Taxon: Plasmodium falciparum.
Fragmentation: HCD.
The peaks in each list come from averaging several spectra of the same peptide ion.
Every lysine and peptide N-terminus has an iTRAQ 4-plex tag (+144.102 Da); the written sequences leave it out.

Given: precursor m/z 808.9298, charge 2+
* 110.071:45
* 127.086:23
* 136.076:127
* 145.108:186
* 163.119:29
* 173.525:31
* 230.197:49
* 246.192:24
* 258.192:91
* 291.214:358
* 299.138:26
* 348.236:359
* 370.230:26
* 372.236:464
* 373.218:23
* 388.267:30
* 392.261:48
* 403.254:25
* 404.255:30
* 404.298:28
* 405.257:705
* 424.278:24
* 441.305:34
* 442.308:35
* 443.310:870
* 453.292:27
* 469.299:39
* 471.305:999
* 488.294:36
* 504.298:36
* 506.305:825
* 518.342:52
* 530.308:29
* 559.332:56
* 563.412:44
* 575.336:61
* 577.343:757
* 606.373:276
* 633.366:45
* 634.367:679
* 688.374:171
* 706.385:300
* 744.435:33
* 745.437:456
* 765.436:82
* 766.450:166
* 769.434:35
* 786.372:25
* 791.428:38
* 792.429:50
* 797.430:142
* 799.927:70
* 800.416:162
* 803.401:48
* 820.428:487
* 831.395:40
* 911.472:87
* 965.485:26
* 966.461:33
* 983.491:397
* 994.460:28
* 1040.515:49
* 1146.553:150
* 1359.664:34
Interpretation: INVYYNEATGGK
Reliability: 99%
Other contenders: none close
Modified residues: only the fixed ones
Annotation:
291.21  y1
348.24  y2
405.26  y3
506.31  y4
577.34  y5
706.39  y6
820.43  y7
983.49  y8
1146.55  y9
1359.66  y11
258.19  b1
372.24  b2
471.31  b3
634.37  b4
797.43  b5
911.47  b6
1040.52  b7
488.29  y4-H2O
559.33  y5-H2O
688.37  y6-H2O
803.40  y7-NH3
965.49  y8-H2O
966.46  y8-NH3
453.29  b3-H2O
230.20  a1
443.31  a3
606.37  a4
769.43  a5
799.93  parent-H2O 2+
800.42  parent-NH3 2+
136.08  imm Y
145.11  intact tag